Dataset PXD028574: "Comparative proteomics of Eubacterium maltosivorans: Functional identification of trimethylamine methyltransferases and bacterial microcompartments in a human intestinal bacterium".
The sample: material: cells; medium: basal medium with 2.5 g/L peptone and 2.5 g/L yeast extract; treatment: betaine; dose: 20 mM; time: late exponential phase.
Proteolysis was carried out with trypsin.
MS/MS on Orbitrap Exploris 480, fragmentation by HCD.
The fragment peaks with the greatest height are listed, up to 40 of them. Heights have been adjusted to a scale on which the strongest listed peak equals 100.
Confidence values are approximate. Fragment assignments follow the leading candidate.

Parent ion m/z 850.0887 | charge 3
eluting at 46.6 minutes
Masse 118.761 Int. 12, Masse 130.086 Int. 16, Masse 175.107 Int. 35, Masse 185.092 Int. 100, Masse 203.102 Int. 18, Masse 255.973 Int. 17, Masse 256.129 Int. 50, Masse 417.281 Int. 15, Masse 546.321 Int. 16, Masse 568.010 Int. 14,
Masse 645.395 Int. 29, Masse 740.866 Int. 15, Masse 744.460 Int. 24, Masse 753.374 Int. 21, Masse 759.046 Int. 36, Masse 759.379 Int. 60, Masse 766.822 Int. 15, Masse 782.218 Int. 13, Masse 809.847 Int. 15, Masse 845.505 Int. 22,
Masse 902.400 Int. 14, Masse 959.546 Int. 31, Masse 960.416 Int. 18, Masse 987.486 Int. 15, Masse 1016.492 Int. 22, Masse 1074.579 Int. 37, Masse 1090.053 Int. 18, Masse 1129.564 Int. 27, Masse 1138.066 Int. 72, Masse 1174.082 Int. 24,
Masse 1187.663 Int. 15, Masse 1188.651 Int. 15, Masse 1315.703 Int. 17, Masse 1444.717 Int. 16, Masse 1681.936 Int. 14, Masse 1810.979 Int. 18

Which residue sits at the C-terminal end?
Lysine, K.

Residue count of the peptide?
Residue count: 23.

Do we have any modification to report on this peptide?
Nope.

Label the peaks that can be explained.
130.086 is y1-NH3, 175.107 is a2, 185.092 is b2-H2O, 203.102 is b2, 256.129 is b3-H2O, 417.281 is y4, 546.321 is y5, 645.395 is y6, 744.460 is y7, 759.046 is y20+++, 759.379 is y20+++ isotope, 845.505 is y8, 959.546 is y9, 987.486 is y17++, 1074.579 is y10, 1129.564 is y20-NH3++, 1138.066 is y20++, 1187.663 is y11, 1315.703 is y12

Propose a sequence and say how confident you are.
TTAPFGDDLWEQIDNTVVEAAKK
Confidence: 99%